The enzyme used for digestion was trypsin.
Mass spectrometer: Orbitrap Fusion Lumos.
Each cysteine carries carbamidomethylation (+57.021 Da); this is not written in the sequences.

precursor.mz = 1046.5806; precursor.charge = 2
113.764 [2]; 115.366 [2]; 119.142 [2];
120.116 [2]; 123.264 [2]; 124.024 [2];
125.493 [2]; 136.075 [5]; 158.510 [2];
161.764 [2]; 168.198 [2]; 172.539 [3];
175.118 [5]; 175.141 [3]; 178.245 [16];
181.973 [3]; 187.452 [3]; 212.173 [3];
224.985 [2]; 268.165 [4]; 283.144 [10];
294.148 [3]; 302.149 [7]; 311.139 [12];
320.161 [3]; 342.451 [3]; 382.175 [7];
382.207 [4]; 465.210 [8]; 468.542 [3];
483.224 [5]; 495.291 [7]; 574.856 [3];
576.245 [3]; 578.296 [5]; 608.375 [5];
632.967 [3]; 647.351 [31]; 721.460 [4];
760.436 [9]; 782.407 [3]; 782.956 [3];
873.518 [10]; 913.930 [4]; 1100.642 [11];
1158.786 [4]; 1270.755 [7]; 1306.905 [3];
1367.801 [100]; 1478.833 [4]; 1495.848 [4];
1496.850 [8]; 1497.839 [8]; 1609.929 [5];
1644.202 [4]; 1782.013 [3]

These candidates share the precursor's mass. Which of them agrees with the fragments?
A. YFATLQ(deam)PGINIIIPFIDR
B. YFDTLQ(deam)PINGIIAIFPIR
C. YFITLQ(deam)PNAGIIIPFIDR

A
Matched b and y ions: 13 for A, 3 for B and 6 for C.

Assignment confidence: firm, 98%
Peak annotations:
175.118	y1
647.351	y5
760.436	y6
873.518	y7
1100.642	y9
1270.755	y11
1367.801	y12
1496.850	y13
1609.929	y14
1782.013	y16
311.139	b2
382.175	b3
483.224	b4
1478.833	y13-H2O
465.210	b4-H2O
578.296	b5-H2O
283.144	a2
268.165	int PGI
302.149	int FAT-H2O
320.161	int FAT
382.207	int PGIN
495.291	int PGINI
608.375	int PGINII
136.075	immonium Y